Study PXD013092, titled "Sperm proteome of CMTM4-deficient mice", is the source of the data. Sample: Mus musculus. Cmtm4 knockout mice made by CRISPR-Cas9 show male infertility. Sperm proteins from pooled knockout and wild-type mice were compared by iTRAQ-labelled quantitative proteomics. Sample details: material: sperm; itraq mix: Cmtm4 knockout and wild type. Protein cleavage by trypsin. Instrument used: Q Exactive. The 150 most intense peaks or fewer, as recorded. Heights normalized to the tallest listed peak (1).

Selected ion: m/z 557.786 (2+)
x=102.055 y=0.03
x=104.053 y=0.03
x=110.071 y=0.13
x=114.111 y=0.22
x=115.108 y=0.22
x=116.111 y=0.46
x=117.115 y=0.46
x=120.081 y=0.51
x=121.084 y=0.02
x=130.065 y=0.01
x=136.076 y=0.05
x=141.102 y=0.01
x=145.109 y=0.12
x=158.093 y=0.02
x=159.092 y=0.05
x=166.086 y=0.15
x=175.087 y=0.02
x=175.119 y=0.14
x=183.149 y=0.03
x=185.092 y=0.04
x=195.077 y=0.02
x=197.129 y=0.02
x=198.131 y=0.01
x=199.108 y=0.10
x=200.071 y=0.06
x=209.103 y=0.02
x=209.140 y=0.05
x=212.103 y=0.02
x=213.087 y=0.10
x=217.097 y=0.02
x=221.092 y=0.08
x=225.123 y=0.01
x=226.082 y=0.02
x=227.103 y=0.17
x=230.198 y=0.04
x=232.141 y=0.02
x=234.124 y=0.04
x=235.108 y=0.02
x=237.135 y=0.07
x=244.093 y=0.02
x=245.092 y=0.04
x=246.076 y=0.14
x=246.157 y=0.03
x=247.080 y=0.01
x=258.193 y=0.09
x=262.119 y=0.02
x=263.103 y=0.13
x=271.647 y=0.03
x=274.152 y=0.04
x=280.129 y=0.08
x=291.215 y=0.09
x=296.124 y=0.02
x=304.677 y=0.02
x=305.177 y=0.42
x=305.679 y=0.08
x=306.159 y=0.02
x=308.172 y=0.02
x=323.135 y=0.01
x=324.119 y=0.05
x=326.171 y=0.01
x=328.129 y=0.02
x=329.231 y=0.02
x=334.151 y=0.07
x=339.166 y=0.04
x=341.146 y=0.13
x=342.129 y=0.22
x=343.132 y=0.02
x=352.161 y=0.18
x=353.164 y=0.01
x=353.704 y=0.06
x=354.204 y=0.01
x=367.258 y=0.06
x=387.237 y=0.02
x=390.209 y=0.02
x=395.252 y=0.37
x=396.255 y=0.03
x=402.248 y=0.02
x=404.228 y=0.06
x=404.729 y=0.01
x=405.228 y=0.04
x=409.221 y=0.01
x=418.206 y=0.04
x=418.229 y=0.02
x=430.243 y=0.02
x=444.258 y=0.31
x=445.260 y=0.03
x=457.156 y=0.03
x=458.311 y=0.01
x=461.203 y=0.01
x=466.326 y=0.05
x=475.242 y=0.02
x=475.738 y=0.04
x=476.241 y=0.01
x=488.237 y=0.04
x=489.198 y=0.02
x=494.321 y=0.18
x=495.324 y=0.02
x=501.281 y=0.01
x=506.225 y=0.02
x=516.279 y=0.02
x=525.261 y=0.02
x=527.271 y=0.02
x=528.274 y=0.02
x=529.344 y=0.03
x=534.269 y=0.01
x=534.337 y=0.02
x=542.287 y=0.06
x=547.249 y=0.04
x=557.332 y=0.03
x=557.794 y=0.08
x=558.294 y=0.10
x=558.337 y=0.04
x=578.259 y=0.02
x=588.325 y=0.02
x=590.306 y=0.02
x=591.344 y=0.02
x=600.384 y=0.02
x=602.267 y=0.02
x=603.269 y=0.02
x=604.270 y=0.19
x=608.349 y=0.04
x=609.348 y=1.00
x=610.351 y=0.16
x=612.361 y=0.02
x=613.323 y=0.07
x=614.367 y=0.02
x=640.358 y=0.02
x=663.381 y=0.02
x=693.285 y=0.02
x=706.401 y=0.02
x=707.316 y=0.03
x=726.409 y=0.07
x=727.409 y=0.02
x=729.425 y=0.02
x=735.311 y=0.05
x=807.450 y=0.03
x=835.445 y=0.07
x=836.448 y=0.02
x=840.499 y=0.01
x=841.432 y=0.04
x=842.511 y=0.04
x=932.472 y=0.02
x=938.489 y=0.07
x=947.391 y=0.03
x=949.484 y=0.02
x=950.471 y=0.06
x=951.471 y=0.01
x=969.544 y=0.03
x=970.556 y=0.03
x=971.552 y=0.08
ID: [iTRAQ4plex]-LHVDPENF 0.98
Modified residues: an iTRAQ 4-plex tag on the N-terminus | Chemical formula: C48[13C]3H75N12[15N]O15 | Calculated mass: 1113.5577 Da | Bonds covered: 7 of 7 | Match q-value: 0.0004 | Order taken from the database: none
What each peak is:
- 166.09: y1 +F
- 280.13: y2 +N
- 506.23: y4 +PE
- 258.19: b1 +[iTRAQ4plex]-L
- 395.25: b2 +H
- 494.32: b3 +V
- 609.35: b4 +D
- 305.18: b4++
- 706.40: b5 +P
- 353.70: b5++
- 835.45: b6 +E
- 418.23: b6++
- 949.48: b7 +N
- 475.24: b7++
- 262.12: y2-H2O
- 263.10: y2-NH3
- 489.20: y4-NH3
- 409.22: b6-H2O++
- 230.20: a1
- 367.26: a2
- 466.33: a3
- 807.45: a6
- 185.09: internal DP-CO
- 199.11: internal PE-CO
- 209.14: internal HV-CO
- 213.09: internal DP
- 226.08: internal EN-H2O
- 227.10: internal PE
- 237.14: internal HV
- 244.09: internal EN
- 323.14: internal PEN-H2O
- 324.12: internal DPE-H2O
- 341.15: internal PEN
- 342.13: internal DPE
- 352.16: internal HVD
- 102.06: E immonium
- 110.07: H immonium
- 120.08: F immonium
- 145.11: cleaved tag
- 114.11: tag reporter
- 115.11: tag reporter
- 116.11: tag reporter
- 117.12: tag reporter
- 121.08: F immonium isotope
- 305.68: b4++ isotope
- 343.13: internal DPE isotope
- 353.16: internal HVD isotope
- 354.20: b5++ isotope
- 396.26: b2 isotope
- 495.32: b3 isotope
- 610.35: b4 isotope
- 836.45: b6 isotope